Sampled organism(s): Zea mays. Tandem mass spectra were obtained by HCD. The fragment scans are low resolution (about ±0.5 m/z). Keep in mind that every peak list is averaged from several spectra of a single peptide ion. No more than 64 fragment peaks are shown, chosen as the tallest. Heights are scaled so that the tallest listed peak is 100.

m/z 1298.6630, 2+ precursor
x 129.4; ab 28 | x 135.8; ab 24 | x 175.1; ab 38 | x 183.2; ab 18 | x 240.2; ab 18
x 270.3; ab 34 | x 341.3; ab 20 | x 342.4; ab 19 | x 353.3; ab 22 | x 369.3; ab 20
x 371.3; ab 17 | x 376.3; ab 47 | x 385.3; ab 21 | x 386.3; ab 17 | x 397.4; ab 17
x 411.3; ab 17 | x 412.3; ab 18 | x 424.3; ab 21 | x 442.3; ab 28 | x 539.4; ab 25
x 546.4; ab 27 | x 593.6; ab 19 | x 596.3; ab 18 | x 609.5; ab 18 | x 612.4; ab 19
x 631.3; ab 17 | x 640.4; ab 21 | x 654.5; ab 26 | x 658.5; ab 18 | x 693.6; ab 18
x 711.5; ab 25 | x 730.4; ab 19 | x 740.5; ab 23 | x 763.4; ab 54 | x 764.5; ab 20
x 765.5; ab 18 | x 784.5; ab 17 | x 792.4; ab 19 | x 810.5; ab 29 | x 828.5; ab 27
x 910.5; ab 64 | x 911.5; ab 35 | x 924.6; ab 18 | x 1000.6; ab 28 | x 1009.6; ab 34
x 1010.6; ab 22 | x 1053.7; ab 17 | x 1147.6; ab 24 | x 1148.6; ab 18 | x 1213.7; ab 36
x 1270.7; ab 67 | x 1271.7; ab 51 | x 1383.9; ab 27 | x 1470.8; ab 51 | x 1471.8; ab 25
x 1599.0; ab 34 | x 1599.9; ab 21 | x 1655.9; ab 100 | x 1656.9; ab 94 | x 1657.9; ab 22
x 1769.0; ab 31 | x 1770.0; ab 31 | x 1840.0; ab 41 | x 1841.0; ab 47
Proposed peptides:
1. GVLATDTVALGGASLGGFVFGC[+57.0215]GLSNR [0.99]
Modified residues: carbamidomethylation on C22; Calculated mass: 2595.3115 Da; Backbone bonds with an ion: 16 of 26; Stretches of unproven order: G1-L3, D6-T7, G12-A13, S14-L15, G16-F18, G21-C22, G23-L24, S25-N26
Assigned peaks:
  175.1 y1
  270.3 b3
  341.3 b4
  376.3 y3
  424.3 b5-H2O
  442.3 b5
  539.4 b6-H2O
  546.4 y5
  640.4 b7-H2O
  658.5 b7
  740.5 b8-NH3
  763.4 y7
  764.5 y7 isotope
  810.5 b9-H2O
  828.5 b9 or y17^2
  910.5 y8
  911.5 y8 isotope
  1009.6 y9
  1010.6 y9 isotope
  1213.7 b14 or y11
  1270.7 y12
  1271.7 y12 isotope
  1383.9 b16 or y13
  1470.8 y14
  1471.8 y14 isotope
  1599.0 y16
  1599.9 y16 isotope
  1655.9 y17
  1656.9 y17 isotope
  1769.0 y18
  1770.0 y18 isotope
  1840.0 y19
  1841.0 y19 isotope